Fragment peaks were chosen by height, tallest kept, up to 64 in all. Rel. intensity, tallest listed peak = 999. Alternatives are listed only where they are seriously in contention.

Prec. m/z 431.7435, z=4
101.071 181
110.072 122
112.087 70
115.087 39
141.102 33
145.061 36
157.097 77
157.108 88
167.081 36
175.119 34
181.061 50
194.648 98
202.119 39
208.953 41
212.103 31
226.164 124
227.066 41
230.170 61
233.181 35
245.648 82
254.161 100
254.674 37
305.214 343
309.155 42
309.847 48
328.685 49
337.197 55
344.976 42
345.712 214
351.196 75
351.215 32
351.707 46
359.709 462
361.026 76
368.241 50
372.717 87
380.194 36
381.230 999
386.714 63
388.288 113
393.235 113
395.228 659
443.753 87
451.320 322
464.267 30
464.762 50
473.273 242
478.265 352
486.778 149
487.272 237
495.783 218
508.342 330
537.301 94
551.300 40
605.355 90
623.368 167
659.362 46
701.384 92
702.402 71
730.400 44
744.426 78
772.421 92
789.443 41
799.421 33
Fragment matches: 451.320 (y1), 226.164 (y1²⁺), 508.342 (y2), 254.674 (y2²⁺), 623.368 (y3), 254.161 (b2), 359.709 (b6²⁺), 789.443 (b7), 395.228 (b7²⁺), 443.753 (b8²⁺), 487.272 (b9²⁺), 551.300 (b10²⁺), 605.355 (y3-H2O), 393.235 (b3-NH3), 245.648 (b4-NH3²⁺), 701.384 (b6-NH3), 351.196 (b6-NH3²⁺), 772.421 (b7-NH3), 386.714 (b7-NH3²⁺), 478.265 (b9-H2O²⁺), 212.103 (int PN), 309.155 (int PPN), 351.215 (int PRP), 380.194 (int PPNA), 101.071 (immonium Q), 112.087 (immonium R-NH3), 305.214 (intact tag)
Ranking:
* RPRPPNAPSQDGK[TMTpro] (0.99)
Modifications: a TMTpro tag on K13; Molecular formula: C67[13C]7H123N23[15N]2O22; Share of listed intensity explained: 54%; Bond coverage: 8 of 12; Species: Homo sapiens; Measured neutral mass: 1722.945 Da; Order not shown by the fragments: R1-P2, R3-N6

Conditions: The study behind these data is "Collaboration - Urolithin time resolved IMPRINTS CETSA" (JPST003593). Species: Homo sapiens. Conditions of this sample: strain: HEK293; material: cells; fraction: 8. Proteins were proteolysed with trypsin. Acquisition details: instrument Q Exactive, fragmentation HCD.